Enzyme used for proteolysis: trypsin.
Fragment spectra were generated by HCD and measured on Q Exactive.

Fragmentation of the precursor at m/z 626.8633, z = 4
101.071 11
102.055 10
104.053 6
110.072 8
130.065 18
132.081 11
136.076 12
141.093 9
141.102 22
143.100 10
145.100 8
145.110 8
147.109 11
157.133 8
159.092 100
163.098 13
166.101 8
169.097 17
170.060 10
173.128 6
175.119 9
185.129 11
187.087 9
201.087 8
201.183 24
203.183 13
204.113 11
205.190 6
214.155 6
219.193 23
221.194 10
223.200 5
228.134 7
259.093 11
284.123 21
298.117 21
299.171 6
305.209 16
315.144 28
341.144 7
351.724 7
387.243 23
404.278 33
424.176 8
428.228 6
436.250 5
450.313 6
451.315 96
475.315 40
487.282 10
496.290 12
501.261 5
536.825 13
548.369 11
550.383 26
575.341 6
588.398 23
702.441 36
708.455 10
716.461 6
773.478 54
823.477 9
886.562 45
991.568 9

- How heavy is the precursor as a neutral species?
  Using (m/z − 1.00728) × 4, the mass is 2503.424 Da.

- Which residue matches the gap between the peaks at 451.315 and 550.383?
  The separation is 99.068, consistent with valine (V) at residue mass 99.068.

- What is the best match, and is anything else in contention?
  [+304.2054]-VAINAIWQLAEPADGTVK[+304.2054] 0.99

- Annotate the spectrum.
  imm(W): 159.09
y1: 451.32
b5: 773.48
b6: 886.56
b2: 475.32
b4: 702.44
b1: 404.28
internal WQ: 315.14
y2: 550.38
b3: 588.40
internal PA-CO: 141.10
internal PAD: 284.12
internal PA: 169.10
whole tag: 305.21
y7 2+: 496.29
internal AI: 185.13
imm(Q): 101.07
y7-H2O 2+: 487.28
y4: 708.46
imm(E): 102.06
y7: 991.57
y5: 823.48
internal AI-CO: 157.13
internal AE: 201.09
internal IN: 228.13
internal PADG: 341.14
internal IWQ: 428.23
internal AIN: 299.17

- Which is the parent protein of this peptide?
  argininosuccinate synthase (PCOR1329_LOCUS53899, A0ABN9V2U3, Prorocentrum cordatum), residues 378 to 395.

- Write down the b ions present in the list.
  b1, b2, b3, b4, b5 and b6.

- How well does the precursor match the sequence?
  Since the calculated m/z is 626.8638, the error works out to -0.8 ppm.